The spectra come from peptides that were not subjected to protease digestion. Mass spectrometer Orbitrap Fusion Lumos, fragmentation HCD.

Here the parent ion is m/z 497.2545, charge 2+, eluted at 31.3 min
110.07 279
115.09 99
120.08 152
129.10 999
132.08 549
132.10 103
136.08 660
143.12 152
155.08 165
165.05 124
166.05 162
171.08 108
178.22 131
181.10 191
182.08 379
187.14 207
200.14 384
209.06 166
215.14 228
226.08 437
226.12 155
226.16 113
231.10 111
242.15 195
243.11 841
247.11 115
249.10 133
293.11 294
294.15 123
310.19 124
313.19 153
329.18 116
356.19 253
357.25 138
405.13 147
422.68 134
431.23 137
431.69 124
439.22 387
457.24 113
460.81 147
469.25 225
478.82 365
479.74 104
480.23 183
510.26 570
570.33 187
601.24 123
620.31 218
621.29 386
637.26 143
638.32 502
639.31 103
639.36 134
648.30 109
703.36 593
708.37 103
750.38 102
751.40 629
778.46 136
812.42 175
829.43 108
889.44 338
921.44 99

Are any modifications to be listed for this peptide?
The answer is no.

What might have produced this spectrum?
NQIQAKEY
P(correct): 0.99

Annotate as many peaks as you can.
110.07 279 ?
115.09 99 ?
120.08 152 ?
129.10 999 ?
132.08 549 ?
132.10 103 ?
136.08 660 Y immonium
143.12 152 ?
155.08 165 ?
165.05 124 ?
166.05 162 ?
171.08 108 ?
178.22 131 ?
181.10 191 ?
182.08 379 y1+
187.14 207 ?
200.14 384 ?
209.06 166 ?
215.14 228 ?
226.08 437 b2-NH3+
226.12 155 ?
226.16 113 ?
231.10 111 ?
242.15 195 ?
243.11 841 b2+
247.11 115 ?
249.10 133 ?
293.11 294 y2-H2O+
294.15 123 ?
310.19 124 ?
313.19 153 int IQA
329.18 116 int AKE
356.19 253 b3+
357.25 138 ?
405.13 147 ?
422.68 134 ?
431.23 137 y7-H2O++
431.69 124 ?
439.22 387 y3+
457.24 113 int QAKE
460.81 147 ?
469.25 225 ?
478.82 365 ?
479.74 104 ?
480.23 183 ?
510.26 570 y4+
570.33 187 ?
601.24 123 ?
620.31 218 y5-H2O+
621.29 386 y5-NH3+
637.26 143 ?
638.32 502 y5+
639.31 103 ?
639.36 134 ?
648.30 109 ?
703.36 593 ?
708.37 103 ?
750.38 102 ?
751.40 629 y6+
778.46 136 ?
812.42 175 b7+
829.43 108 ?
889.44 338 ?
921.44 99 ?

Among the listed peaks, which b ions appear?
b2, b3 and b7.